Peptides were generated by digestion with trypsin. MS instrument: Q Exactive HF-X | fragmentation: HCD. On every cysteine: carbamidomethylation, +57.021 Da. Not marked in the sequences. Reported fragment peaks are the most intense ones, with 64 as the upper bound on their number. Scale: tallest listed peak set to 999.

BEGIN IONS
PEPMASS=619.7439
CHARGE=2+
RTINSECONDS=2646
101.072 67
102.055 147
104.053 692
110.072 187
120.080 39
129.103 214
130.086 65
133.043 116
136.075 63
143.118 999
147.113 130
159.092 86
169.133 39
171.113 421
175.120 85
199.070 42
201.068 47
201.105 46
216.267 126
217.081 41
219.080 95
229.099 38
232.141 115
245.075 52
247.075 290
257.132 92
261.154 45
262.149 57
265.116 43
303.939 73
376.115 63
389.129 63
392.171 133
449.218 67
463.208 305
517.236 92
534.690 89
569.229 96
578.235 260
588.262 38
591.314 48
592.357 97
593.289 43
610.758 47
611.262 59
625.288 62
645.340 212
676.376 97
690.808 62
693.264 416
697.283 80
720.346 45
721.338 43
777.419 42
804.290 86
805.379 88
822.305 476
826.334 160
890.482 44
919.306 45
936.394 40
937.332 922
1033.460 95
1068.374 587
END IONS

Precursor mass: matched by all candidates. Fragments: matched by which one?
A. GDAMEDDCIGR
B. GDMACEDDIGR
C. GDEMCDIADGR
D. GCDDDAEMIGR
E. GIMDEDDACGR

E, GIMDEDDACGR.

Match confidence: high
Annotated peaks: {"a2": 143.118, "y8": 937.332, "imm M": 104.053, "y9": 1068.374, "y7": 822.305, "b2": 171.113, "y6": 693.264, "y4": 463.208, "int MD": 247.075, "y5": 578.235, "imm E": 102.055, "y3": 392.171, "imm C(cam)": 133.043, "y2": 232.141, "int MD-CO": 219.080, "y9(2+)": 534.690, "y7-H2O": 804.290, "y1": 175.120, "int DE": 245.075, "int DE-CO": 217.081}
Likely also present: HSQTDQEPMCPVGMNK, 3+, precursor 620.27. Ions: y1 147.113, y2 261.154, y4 449.218, b5 569.229, y6 645.340, b7 826.334, y9 1033.460